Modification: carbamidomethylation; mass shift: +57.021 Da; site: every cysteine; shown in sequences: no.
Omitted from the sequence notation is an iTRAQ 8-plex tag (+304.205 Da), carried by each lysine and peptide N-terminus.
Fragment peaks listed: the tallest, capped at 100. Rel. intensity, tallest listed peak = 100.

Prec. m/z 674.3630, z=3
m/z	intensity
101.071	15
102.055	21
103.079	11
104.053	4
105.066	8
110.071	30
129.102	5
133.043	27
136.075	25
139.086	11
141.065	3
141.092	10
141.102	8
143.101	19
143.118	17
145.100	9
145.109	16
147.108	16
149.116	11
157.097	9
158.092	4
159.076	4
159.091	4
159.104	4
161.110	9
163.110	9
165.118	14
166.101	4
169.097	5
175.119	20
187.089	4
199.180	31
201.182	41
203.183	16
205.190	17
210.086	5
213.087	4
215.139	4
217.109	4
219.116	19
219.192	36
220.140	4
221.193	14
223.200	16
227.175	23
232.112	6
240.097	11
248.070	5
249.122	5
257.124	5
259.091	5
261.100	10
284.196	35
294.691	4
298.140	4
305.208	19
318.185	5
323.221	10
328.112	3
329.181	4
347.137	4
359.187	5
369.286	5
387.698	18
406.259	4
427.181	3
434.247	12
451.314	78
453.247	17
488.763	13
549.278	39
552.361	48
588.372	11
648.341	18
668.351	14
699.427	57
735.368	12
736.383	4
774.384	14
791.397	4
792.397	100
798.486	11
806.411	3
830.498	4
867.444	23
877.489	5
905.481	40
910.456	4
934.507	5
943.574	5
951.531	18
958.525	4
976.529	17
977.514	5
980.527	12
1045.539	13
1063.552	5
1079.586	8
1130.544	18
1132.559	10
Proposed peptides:
1. EDVSGIASCVFTK	0.99
Elemental formula: C74[13C]14H145N21[15N]2O28S
Mass error: -4.4 ppm
Matched intensity: 37%
Bonds covered: 9 of 12
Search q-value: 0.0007
Residues whose order the peaks leave open: S4-G5, A7-S8, C9-V10
Peak assignments:
102.055  imm. E
133.043  imm. C(cam)
305.208  cleaved tag
329.181  internal-SGIA
347.137  internal-SCV
406.259  a(1)+
434.247  b(1)+
451.314  y(1)+
549.278  b(2)+
552.361  y(2)+
648.341  b(3)+
668.351  prec-H2O+++
699.427  y(3)+
774.384  b(5)-H2O+
792.397  b(5)+
877.489  a(6)+
905.481  b(6)+
958.525  y(5)+
1045.539  b(8)-H2O+
1063.552  b(8)+

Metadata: Proteolytic enzyme: trypsin. Run on Q Exactive.